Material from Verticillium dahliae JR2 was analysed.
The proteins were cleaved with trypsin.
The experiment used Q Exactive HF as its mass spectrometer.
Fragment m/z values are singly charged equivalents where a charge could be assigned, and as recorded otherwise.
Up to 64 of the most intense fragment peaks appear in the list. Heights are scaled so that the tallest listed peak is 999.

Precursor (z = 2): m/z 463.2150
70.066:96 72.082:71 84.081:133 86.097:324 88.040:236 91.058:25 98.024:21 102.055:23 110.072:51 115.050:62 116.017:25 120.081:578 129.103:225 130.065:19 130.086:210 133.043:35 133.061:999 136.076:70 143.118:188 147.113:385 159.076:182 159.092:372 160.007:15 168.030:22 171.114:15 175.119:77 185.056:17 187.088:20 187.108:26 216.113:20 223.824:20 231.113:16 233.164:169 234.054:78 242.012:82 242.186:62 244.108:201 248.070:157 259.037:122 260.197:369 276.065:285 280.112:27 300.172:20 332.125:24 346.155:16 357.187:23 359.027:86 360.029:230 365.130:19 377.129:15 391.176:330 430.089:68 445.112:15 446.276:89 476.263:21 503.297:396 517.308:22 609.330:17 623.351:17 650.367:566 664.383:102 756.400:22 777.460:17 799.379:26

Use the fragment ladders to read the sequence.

With m/z 463.2150 and charge 2+, the precursor has a neutral mass of 924.415 Da.

Stepping through the y ions from the C-terminus, beginning from water plus a proton (19.018):
y1 147.113: +128.095 = K
y2 260.197: +113.084 = L/I
y3 446.276: +186.079 = W
y4 503.297: +57.021 = G
y5 650.367: +147.070 = F
MH+ minus the last y ion: 275.06 = a gap, perhaps C(+57.02) + D

Result: <gap 275.06>FGWLK, incomplete where a mass is shown. L = Leu or Ile.

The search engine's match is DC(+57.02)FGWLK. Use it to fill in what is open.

DC(+57.02) weighs 275.058, for the gap of 275.06.
The whole peptide comes to 924.416 Da, against 924.415 measured.

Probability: 0.99
Labelled peaks:
84.081	imm. K-17
86.097	imm. L/I
88.040	a1
120.081	imm. F
129.103	y1-18
130.086	y1-17
133.043	imm. C(cam)
147.113	y1
159.092	imm. W
216.113	internal-GW-28
242.186	y2-18
244.108	internal-GW
248.070	a2
260.197	y2
276.065	b2
300.172	internal-WL
365.130	internal-C(+57.02)FG
391.176	internal-FGW
446.276	y3
503.297	y4
650.367	y5